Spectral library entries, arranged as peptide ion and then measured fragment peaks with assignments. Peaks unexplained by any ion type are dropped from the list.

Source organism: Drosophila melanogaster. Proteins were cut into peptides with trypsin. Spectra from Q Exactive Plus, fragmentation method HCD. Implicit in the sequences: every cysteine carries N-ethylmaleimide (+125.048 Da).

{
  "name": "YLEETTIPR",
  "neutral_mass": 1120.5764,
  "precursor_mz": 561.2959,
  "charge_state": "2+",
  "peaks": [[84.045,10.6,"imm. E-H2O"],[86.097,64.2,"imm. L/I"],[102.055,9.3,"imm. E"],[112.087,2.7,"imm. R-NH3"],[136.076,84.1,"imm. Y"],[157.109,2.3,"y(1)-H2O"],[175.119,11.6,"y(1)"],[187.144,7.0,"int. TI-CO"],[213.087,2.3,"int. ET-H2O"],[215.139,7.6,"int. TI"],[231.098,2.9,"int. ET"],[243.134,5.5,"int. LE"],[249.160,100.0,"a(2)"],[255.145,7.3,"y(2)-NH3"],[259.092,3.7,"int. EE"],[272.172,30.0,"y(2)"],[277.155,33.3,"b(2)"],[372.176,3.1,"int. LEE"],[385.256,5.7,"y(3)"],[406.197,5.2,"b(3)"],[479.764,3.6,"y(8)²⁺"],[486.304,13.4,"y(4)"],[587.352,24.9,"y(5)"],[698.386,3.7,"y(6)-H2O"],[716.394,32.9,"y(6)"],[827.425,9.6,"y(7)-H2O"],[845.436,81.7,"y(7)"],[958.521,11.3,"y(8)"]]
}
Assignment confidence: almost certain

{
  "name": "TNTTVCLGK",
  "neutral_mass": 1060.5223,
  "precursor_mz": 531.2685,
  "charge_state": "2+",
  "peaks": [[74.061,85.6,"a(1)"],[84.081,26.8,"imm. K-NH3"],[86.097,67.6,"imm. L/I"],[87.056,15.1,"imm. N"],[129.102,48.6,"y(1)-H2O"],[130.086,13.9,"y(1)-NH3"],[147.113,16.7,"y(1)"],[173.129,9.2,"int. TV-CO"],[186.124,7.4,"y(2)-H2O"],[188.103,15.8,"a(2)"],[198.087,6.1,"b(2)-H2O"],[199.071,20.8,"b(2)-NH3"],[201.123,34.3,"int. TV"],[204.134,34.2,"y(2)"],[216.098,100.0,"b(2)"],[299.134,7.7,"b(3)-H2O"],[300.119,6.0,"b(3)-NH3"],[317.146,9.0,"b(3)"],[317.218,16.8,"y(3)"],[414.718,12.9,"y(7)-H2O²⁺"],[471.740,29.5,"y(8)-H2O²⁺"],[472.235,18.0,"y(8)-NH3²⁺"],[522.265,26.4,"precursor-H2O²⁺"],[545.275,41.6,"y(4)"],[644.343,52.9,"y(5)"],[745.391,52.9,"y(6)"],[828.428,6.6,"y(7)-H2O"],[846.439,87.3,"y(7)"],[943.456,9.8,"y(8)-NH3"],[960.482,8.9,"y(8)"]]
}
Assignment confidence: almost certain

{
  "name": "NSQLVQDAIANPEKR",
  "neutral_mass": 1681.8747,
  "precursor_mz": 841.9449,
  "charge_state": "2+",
  "peaks": [[175.119,19.7,"y(1)"],[202.082,9.5,"b(2)"],[216.098,8.4,"int. SQ"],[242.151,4.8,"int. QL"],[244.092,5.8,"int. QD"],[303.214,24.4,"y(2)"],[312.130,11.3,"b(3)-H2O"],[313.115,5.8,"b(3)-NH3"],[329.183,4.4,"int. SQL"],[330.141,56.5,"b(3)"],[341.217,4.5,"int. QLV"],[396.224,4.8,"int. IANP"],[425.215,5.4,"b(4)-H2O"],[426.198,7.3,"b(4)-NH3"],[443.225,59.3,"b(4)"],[524.284,5.5,"b(5)-H2O"],[525.267,12.3,"b(5)-NH3"],[529.309,49.4,"y(4)"],[542.295,26.3,"b(5)"],[571.303,7.0,"y(10)²⁺"],[620.838,10.5,"y(11)²⁺"],[643.352,22.8,"y(5)"],[670.347,5.2,"b(6)"],[677.378,16.0,"y(12)²⁺"],[714.390,43.6,"y(6)"],[732.894,11.8,"y(13)-NH3²⁺"],[741.407,4.8,"y(13)²⁺"],[784.927,4.5,"y(14)²⁺"],[785.374,5.4,"b(7)"],[827.474,20.9,"y(7)"],[832.937,14.8,"precursor-H2O²⁺"],[833.433,31.4,"precursor-NH3²⁺"],[839.392,4.3,"b(8)-NH3"],[856.417,8.3,"b(8)"],[898.511,44.6,"y(8)"],[952.472,6.9,"b(9)-NH3"],[969.500,7.4,"b(9)"],[1013.539,50.8,"y(9)"],[1123.588,6.5,"y(10)-H2O"],[1124.572,11.6,"y(10)-NH3"],[1141.595,100.0,"y(10)"],[1154.588,5.3,"b(11)"],[1240.668,65.3,"y(11)"],[1336.734,4.3,"y(12)-NH3"],[1353.746,24.3,"y(12)"]]
}
Assignment confidence: almost certain